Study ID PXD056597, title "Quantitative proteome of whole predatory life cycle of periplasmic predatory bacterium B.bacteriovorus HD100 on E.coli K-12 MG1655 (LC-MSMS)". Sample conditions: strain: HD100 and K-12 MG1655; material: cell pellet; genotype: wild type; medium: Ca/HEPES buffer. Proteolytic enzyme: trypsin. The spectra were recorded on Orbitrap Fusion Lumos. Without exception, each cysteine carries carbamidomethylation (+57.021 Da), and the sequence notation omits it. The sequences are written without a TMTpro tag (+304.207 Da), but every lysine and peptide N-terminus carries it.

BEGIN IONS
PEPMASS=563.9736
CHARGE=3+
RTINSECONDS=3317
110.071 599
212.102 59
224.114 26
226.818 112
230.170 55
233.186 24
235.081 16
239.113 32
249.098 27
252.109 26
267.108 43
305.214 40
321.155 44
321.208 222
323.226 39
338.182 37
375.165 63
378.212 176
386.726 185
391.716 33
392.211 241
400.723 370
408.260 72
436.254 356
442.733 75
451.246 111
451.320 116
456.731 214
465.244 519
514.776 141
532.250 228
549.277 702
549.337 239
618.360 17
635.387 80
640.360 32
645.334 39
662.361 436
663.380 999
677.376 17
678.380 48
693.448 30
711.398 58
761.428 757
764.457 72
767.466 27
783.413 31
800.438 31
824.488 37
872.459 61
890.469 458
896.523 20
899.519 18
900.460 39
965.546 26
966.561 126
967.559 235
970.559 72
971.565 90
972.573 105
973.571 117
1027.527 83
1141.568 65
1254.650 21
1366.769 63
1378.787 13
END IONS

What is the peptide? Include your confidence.
MINHEVLPNYR
How sure: 99%

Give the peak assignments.
338.182 (y2), 549.277 (y4), 662.361 (y5), 761.428 (y6), 890.469 (y7), 1027.527 (y8), 1141.568 (y9), 1254.650 (y10), 436.254 (b1), 549.337 (b2), 663.380 (b3), 800.438 (b4), 400.723 (b4++), 465.244 (b5++), 514.776 (b6++), 321.155 (y2-NH3), 532.250 (y4-NH3), 645.334 (y5-NH3), 872.459 (y7-H2O), 783.413 (b4-NH3), 391.716 (b4-H2O++), 392.211 (b4-NH3++), 456.731 (b5-NH3++), 408.260 (a1), 635.387 (a3), 212.102 (internal-PN), 224.114 (internal-NH-CO), 239.113 (internal-HE-CO), 249.098 (internal-HE-H2O), 252.109 (internal-NH), 267.108 (internal-HE), 375.165 (internal-PNY), 110.071 (H immonium), 305.214 (cleaved tag)

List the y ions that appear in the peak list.
y2, y4, y5, y6, y7, y8, y9 and y10.

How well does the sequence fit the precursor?
The error is -0.2 ppm, given a calculated m/z of 563.9737.